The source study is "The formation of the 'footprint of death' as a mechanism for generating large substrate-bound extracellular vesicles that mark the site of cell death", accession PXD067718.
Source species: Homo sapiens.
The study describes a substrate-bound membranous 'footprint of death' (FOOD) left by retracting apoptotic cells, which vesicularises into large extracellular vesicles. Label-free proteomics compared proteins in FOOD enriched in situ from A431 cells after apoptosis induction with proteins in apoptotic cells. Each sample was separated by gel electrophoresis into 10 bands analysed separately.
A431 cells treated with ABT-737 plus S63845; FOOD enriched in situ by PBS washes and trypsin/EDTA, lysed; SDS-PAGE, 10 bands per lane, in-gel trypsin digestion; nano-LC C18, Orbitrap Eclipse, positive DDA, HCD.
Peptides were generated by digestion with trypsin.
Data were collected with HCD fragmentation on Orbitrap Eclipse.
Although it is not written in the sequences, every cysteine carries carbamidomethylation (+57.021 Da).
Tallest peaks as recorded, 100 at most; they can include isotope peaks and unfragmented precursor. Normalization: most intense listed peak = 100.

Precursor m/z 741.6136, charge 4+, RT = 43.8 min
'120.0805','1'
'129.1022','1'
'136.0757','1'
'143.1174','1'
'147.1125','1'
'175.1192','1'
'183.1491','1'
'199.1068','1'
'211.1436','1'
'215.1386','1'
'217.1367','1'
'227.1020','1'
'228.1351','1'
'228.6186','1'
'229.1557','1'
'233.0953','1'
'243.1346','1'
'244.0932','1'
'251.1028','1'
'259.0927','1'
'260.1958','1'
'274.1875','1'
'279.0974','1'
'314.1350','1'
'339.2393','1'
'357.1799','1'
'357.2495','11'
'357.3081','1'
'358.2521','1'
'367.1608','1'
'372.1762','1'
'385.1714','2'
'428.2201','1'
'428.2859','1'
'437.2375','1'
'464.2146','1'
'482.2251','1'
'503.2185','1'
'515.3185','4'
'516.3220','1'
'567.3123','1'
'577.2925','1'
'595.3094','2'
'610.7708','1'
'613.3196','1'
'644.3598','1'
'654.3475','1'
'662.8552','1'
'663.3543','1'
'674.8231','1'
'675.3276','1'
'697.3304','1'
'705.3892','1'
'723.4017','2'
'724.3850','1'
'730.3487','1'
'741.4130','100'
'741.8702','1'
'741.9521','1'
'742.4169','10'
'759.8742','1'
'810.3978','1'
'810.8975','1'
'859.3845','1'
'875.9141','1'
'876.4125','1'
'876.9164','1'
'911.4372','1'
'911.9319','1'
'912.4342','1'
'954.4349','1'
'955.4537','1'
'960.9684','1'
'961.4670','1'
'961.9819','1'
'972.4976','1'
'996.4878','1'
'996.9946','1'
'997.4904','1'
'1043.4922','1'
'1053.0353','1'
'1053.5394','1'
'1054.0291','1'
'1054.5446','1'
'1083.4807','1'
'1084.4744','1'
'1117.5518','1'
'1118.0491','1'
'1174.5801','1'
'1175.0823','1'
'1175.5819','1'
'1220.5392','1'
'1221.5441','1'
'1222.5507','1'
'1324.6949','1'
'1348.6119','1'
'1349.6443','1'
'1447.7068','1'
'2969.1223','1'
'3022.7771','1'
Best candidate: LEEMINELAVAMTAVKHEQEYMEVR 0.99
Mods: none; Theoretical neutral mass: 2962.4239 Da; Error: +0.5 ppm; Matched intensity: 12%; Source protein: Transmembrane emp24 domain-containing protein 2 (TMED2, Q15363); Residues: 130-154; Neutral mass: 2962.425 Da
Peak annotations: 136.0757 -> immonium Y, 175.1192 -> y1, 215.1386 -> a2, 243.1346 -> b2, 274.1875 -> y2, 357.1799 -> internal INE, 372.1762 -> b3, 503.2185 -> b4, 610.7708 -> y9²⁺, 674.8231 -> y10²⁺, 675.3276 -> y10²⁺ M+1, 697.3304 -> y5, 730.3487 -> b6, 759.8742 -> y12²⁺, 810.3978 -> y13²⁺, 810.8975 -> y13²⁺ M+1, 859.3845 -> b7, 875.9141 -> y14²⁺, 876.4125 -> y14²⁺ M+1, 876.9164 -> y14²⁺ M+2, 911.4372 -> y15²⁺, 911.9319 -> y15²⁺ M+1, 912.4342 -> y15²⁺ M+2, 954.4349 -> y7, 955.4537 -> b8-NH3, 960.9684 -> y16²⁺, 961.4670 -> y16²⁺ M+1, 996.4878 -> y17²⁺, 996.9946 -> y17²⁺ M+1, 997.4904 -> y17²⁺ M+2, 1053.0353 -> y18²⁺, 1053.5394 -> y18²⁺ M+1, 1083.4807 -> y8, 1117.5518 -> y19²⁺, 1118.0491 -> y19²⁺ M+1, 1174.5801 -> y20²⁺, 1175.0823 -> y20²⁺ M+1, 1175.5819 -> y20²⁺ M+2, 1220.5392 -> y9, 1221.5441 -> y9 M+1, 1222.5507 -> y9 M+2, 1447.7068 -> y11